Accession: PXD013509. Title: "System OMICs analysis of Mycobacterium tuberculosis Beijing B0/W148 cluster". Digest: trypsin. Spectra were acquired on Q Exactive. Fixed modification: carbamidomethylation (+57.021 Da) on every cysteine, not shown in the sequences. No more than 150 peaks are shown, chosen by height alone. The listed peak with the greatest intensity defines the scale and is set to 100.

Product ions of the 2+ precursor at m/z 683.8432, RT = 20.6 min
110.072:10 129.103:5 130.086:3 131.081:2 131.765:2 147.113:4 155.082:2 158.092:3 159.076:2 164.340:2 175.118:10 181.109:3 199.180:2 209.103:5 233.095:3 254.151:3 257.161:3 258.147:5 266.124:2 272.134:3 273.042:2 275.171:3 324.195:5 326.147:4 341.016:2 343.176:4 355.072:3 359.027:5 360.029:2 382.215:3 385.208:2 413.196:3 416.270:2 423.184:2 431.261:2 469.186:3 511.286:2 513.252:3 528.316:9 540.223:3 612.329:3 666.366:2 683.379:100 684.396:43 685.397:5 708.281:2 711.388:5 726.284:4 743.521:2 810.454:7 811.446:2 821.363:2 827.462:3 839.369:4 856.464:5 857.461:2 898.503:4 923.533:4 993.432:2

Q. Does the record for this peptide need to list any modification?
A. None.

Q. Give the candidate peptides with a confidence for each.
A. EMAHAGELPGVQK
Chance of being right: 0.99

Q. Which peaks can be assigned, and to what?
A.
* 147.113 = y(1)
* 275.171 = y(2)
* 431.261 = y(4)
* 528.316 = y(5)
* 827.462 = y(8)
* 898.503 = y(9)
* 469.186 = b(4)
* 540.223 = b(5)
* 726.284 = b(7)
* 839.369 = b(8)
* 993.432 = b(10)
* 129.103 = y(1)-H2O
* 130.086 = y(1)-NH3
* 257.161 = y(2)-H2O
* 258.147 = y(2)-NH3
* 511.286 = y(5)-NH3
* 708.281 = b(7)-H2O
* 821.363 = b(8)-H2O
* 233.095 = a(2)
* 254.151 = PGV internal
* 266.124 = HAG internal
* 110.072 = immonium H

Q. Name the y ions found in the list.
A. y1, y2, y4, y5, y8 and y9.

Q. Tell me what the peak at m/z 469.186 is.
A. The peak at m/z 469.186 is the ion b(4), which here means the first 4 residues (EMAH), charge 1+.